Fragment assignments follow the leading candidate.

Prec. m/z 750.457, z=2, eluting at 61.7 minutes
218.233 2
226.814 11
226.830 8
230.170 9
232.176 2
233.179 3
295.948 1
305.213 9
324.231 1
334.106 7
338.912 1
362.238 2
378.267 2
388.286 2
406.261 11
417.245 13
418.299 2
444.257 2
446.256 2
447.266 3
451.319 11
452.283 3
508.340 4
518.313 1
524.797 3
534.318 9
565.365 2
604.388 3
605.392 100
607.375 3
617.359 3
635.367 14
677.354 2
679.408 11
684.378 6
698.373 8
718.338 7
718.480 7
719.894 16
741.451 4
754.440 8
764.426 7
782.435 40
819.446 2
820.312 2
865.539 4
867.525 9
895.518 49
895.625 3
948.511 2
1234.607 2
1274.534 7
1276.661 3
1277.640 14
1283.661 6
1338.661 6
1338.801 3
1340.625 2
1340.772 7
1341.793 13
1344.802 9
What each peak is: 451.32 = y1+ +K[TMTpro] | 508.34 = y2+ +G | 605.39 = y3+ +P | 718.48 = y4+ +I | 865.54 = y5+ +F | 406.26 = b1+ +[TMTpro]-T | 534.32 = b2+ +Q | 635.37 = b3+ +T | 782.44 = b4+ +F | 895.52 = b5+ +I | 617.36 = b3-H2O+ | 764.43 = b4-H2O+ | 378.27 = a1+ | 607.38 = a3+ | 754.44 = a4+ | 867.53 = a5+ | 741.45 = prec-H2O++ | 305.21 = intact tag
Suggested sequence: [TMTpro]-TQTFIPGK[TMTpro] (0.99)
Explained intensity: 58% | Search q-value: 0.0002 | Precursor neutral mass: 1498.899 Da | Order not fixed by the main ion series: none

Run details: The proteins were cleaved with trypsin. The instrument was Orbitrap Fusion Lumos.